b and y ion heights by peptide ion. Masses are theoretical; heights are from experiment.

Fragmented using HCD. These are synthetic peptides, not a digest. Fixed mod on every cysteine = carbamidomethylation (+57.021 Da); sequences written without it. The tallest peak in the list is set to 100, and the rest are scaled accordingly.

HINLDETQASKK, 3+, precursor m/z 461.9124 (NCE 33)
147.113	42 = y1
251.150	62 = b2
331.695	21 = y6++
362.240	43 = y3
365.193	60 = b3
396.217	13 = y7++
433.277	77 = y4
478.277	82 = b4
561.336	42 = y5
593.304	100 = b5
662.383	40 = y6
722.347	85 = b6
791.426	13 = y7

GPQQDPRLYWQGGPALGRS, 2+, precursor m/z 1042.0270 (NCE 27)
283.140	1 = b3
319.172	1 = y3
526.226	2 = b5
600.346	1 = y6
714.389	1 = y8
779.418	100 = y14++
836.931	1 = y15++
842.448	1 = y9
882.944	1 = b16++
900.961	1 = y16++
964.990	1 = y17++
989.506	1 = b18++
1013.516	1 = y18++
1028.527	1 = y10
1055.527	1 = b9
1191.591	1 = y11
1304.675	1 = y12
1369.665	1 = b11
1557.828	1 = y14

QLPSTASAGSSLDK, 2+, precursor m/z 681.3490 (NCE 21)
147.113	1 = y1
242.150	45 = b2
262.140	2 = y2
339.203	1 = b3
375.224	1 = y3
462.256	2 = y4
527.282	2 = b5
549.288	1 = y5
560.778	100 = y12++
598.320	2 = b6
606.309	6 = y6
617.320	3 = y13++
677.346	7 = y7
764.378	19 = y8
835.416	13 = y9
936.463	5 = y10
1023.495	3 = y11
1120.548	84 = y12

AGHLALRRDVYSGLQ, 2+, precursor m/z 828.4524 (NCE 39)
129.066	2 = b2
147.076	56 = y1
260.160	12 = y2
266.125	100 = b3
317.182	2 = y3
379.209	26 = b4
404.214	3 = y4
438.270	6 = b8++
450.246	19 = b5
495.783	52 = b9++
545.317	4 = b10++
563.330	7 = b6
567.277	1 = y5
603.833	1 = y10++
626.849	4 = b11++
639.352	2 = y11++
670.365	3 = b12++
695.894	2 = y12++
698.876	12 = b13++
719.431	4 = b7
755.418	7 = b14++
764.423	31 = y13++
792.934	1 = y14++
875.532	2 = b8
937.474	5 = y8
990.559	2 = b9
1089.628	2 = b10
1277.696	1 = y11

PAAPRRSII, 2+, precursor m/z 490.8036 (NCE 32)
132.102	23 = y1
169.097	100 = b2
240.134	61 = b3
325.198	33 = b6++
368.714	28 = b7++
371.240	20 = y6++
406.759	13 = y7++
425.256	36 = b8++
442.277	20 = y8++
488.319	12 = y4
741.473	12 = y6
812.510	6 = y7
883.547	12 = y8

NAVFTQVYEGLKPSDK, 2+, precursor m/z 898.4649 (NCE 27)
147.113	7 = y1
186.087	42 = b2
262.140	4 = y2
285.156	100 = b3
349.172	4 = y3
432.224	15 = b4
446.225	100 = y4
533.272	11 = b5
574.320	31 = y5
632.333	4 = y11++
661.330	12 = b6
682.856	14 = y12++
687.404	4 = y6
744.425	34 = y7
756.391	62 = y13++
760.399	22 = b7
805.925	56 = y14++
841.443	10 = y15++
873.468	24 = y8
923.462	6 = b8
1036.531	76 = y9
1052.505	9 = b9
1109.526	6 = b10
1135.599	46 = y10
1222.610	11 = b11
1263.658	32 = y11
1350.705	5 = b12
1364.706	64 = y12
1511.774	84 = y13
1610.842	8 = y14
1649.817	5 = b15

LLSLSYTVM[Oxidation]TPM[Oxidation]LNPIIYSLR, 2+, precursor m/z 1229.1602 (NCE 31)
175.119	24 = y1
227.175	20 = b2
314.207	24 = b3
375.235	35 = y3
538.298	82 = y4
651.382	34 = y5
861.519	96 = y7
877.503	11 = b8
975.562	36 = y8
1088.646	12 = y9
1332.734	100 = y11
1433.782	47 = y12
1580.818	36 = y13
1679.886	11 = y14
1780.934	20 = y15

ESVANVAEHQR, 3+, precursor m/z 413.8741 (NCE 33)
175.119	23 = y1
217.082	4 = b2
220.622	6 = y3++
303.178	13 = y2
320.662	14 = y5++
370.196	12 = y6++
427.217	10 = y7++
440.236	31 = y3
462.736	18 = y8++
512.270	2 = y9++
569.279	38 = y4
640.316	100 = y5
739.385	19 = y6
853.427	10 = y7
924.465	6 = y8

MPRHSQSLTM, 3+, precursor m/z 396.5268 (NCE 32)
150.058	100 = y1
251.106	21 = y2
305.150	7 = b5++
369.179	41 = b6++
385.202	13 = b3
412.695	71 = b7++
469.237	7 = b8++
522.261	19 = b4
609.293	21 = b5
737.351	12 = b6
824.383	20 = b7

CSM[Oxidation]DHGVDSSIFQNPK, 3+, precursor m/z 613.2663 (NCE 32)
147.113	18 = y1
244.166	40 = y2
248.070	4 = b2
352.610	19 = b6++
358.208	24 = y3
459.658	18 = b8++
486.267	28 = y4
503.174	5 = b9++
633.336	100 = y5
704.213	14 = b6
746.420	29 = y6
795.865	8 = y14++
803.281	5 = b7
918.308	6 = b8
1035.510	18 = y9
1092.372	14 = b10

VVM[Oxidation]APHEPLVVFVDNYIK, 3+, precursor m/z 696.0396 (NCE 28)
147.113	10 = y1
199.144	22 = b2
260.197	6 = y2
326.168	1 = b6++
346.180	7 = b3
390.689	2 = b7++
423.260	2 = y3
439.215	5 = b8++
449.737	10 = y7++
495.758	34 = b9++
499.271	7 = y8++
537.303	12 = y4
545.292	26 = b10++
594.826	10 = b11++
651.328	2 = b6
652.330	37 = y5
668.360	2 = b12++
751.398	56 = y6
780.371	19 = b7
786.925	2 = y13++
835.451	12 = y14++
870.970	6 = y15++
877.424	5 = b8
898.467	100 = y7
913.961	2 = b16++
944.487	42 = y16++
990.508	53 = b9
994.021	6 = y17++
997.535	51 = y8
1089.576	54 = b10
1096.604	11 = y9
1188.645	18 = b11
1306.741	9 = y11
1335.713	3 = b12

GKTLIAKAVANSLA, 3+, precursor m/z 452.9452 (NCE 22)
186.124	8 = b2
203.139	9 = y2
287.171	1 = b3
400.255	7 = b4
441.792	2 = b9++
477.311	7 = b10++
513.340	14 = b5
534.332	29 = b11++
577.848	100 = b12++
584.377	8 = b6
634.390	6 = b13++
783.509	1 = b8
882.577	1 = b9

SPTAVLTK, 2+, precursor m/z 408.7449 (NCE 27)
147.113	9 = y1
185.092	30 = b2
248.160	15 = y2
286.140	3 = b3
316.703	3 = y6++
357.177	3 = b4
361.245	15 = y3
365.229	100 = y7++
456.245	3 = b5
460.313	18 = y4
531.350	33 = y5
569.329	1 = b6
632.398	70 = y6
729.451	7 = y7